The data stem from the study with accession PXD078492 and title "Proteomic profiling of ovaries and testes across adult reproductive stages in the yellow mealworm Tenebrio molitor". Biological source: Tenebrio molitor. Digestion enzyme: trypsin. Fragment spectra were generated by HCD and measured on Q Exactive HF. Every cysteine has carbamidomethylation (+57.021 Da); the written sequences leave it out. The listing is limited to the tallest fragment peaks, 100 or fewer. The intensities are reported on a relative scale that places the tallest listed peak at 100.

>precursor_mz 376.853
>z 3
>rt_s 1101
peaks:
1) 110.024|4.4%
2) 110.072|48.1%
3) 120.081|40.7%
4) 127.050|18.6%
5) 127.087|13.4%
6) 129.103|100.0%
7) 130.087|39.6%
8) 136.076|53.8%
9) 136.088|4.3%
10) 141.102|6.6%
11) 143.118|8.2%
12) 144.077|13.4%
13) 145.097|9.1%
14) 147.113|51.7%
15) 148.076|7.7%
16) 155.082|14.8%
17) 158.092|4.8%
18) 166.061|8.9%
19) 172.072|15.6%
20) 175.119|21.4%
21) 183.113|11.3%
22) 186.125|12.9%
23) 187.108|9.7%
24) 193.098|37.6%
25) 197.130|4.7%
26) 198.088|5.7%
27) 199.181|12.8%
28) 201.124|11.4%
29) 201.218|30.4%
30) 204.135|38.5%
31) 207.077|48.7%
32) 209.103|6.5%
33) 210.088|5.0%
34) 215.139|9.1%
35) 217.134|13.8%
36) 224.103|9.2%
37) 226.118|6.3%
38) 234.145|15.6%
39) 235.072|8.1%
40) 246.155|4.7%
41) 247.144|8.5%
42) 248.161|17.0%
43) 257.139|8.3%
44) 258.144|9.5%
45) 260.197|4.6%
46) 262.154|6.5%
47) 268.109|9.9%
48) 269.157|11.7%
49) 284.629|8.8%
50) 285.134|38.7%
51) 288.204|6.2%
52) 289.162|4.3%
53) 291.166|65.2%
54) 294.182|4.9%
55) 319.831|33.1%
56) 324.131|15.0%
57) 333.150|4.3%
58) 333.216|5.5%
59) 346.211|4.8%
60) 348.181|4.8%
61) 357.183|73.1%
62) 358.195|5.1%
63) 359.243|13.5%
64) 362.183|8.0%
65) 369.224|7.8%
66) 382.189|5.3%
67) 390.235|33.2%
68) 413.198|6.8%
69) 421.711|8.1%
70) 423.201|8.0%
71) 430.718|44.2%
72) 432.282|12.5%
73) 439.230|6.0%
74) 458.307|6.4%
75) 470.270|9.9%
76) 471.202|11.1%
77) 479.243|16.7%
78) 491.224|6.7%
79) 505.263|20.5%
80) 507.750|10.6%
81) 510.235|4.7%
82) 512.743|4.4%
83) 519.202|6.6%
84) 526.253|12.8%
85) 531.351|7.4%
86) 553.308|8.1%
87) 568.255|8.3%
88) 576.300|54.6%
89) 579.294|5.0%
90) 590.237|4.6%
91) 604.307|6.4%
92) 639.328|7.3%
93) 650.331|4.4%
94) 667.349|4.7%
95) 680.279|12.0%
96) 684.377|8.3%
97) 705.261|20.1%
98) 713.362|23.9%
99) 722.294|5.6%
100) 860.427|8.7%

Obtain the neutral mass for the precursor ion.
1127.537 Da, where the mass equals 3 times (m/z − 1.00728).

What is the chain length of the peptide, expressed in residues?
Residue count: 11.

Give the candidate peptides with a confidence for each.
{"NGPFHADVSGK": "very strong"}

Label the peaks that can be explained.
110.072 [immonium H], 120.081 [immonium F], 129.103 [y1-H2O], 130.087 [y1-NH3], 144.077 [a2], 147.113 [y1], 172.072 [b2], 186.125 [y2-H2O], 187.108 [y2-NH3], 204.135 [y2], 291.166 [y3], 319.831 [y9³⁺], 324.131 [internal-HAD], 348.181 [y7-H2O²⁺], 357.183 [y7²⁺], 382.189 [internal-PFH], 390.235 [y4], 421.711 [y8-H2O²⁺], 423.201 [internal-HADV], 430.718 [y8²⁺], 471.202 [internal-FHAD], 479.243 [y9²⁺], 505.263 [y5], 507.750 [y10²⁺], 568.255 [internal-PFHAD], 576.300 [y6], 713.362 [y7], 722.294 [b7-NH3], 860.427 [y8]